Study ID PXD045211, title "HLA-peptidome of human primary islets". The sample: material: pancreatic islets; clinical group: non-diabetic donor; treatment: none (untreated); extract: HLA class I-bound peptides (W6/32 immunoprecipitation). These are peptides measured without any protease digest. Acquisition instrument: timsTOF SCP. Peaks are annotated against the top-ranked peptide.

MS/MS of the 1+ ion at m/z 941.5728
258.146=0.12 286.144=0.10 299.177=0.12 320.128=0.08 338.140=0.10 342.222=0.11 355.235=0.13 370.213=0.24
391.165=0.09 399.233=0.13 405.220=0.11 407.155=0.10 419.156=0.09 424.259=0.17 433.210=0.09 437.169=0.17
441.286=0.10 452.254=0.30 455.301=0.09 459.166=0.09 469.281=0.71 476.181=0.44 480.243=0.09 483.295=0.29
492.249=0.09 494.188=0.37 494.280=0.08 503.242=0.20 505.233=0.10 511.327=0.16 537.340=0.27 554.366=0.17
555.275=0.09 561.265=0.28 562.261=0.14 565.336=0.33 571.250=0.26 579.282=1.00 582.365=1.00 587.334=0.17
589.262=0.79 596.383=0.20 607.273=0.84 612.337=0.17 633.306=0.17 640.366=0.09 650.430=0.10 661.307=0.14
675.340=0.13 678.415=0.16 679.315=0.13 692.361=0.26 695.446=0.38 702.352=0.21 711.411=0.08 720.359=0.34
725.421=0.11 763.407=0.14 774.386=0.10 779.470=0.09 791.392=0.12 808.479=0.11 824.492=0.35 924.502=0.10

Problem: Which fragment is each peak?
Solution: 587.334 (y5) | 355.235 (b4) | 469.281 (b5) | 582.365 (b6) | 695.446 (b7) | 824.492 (b8) | 640.366 (y6-H2O) | 711.411 (y7-H2O) | 452.254 (b5-NH3) | 565.336 (b6-NH3) | 678.415 (b7-NH3) | 441.286 (a5) | 554.366 (a6) | 299.177 (internal ANI) | 370.213 (internal IAAN)

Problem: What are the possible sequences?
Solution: VIAANILEV 0.99

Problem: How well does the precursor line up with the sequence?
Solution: Using the theoretical m/z of 941.5666, one obtains an error of +6.6 ppm.

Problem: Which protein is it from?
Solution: 6-phosphofructo-2-kinase/fructose-2,6-bisphosphatase 2 (PFKFB2, O60825), residues 163 to 171.

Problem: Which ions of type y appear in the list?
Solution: y5.

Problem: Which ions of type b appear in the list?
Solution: b4, b5, b6, b7 and b8.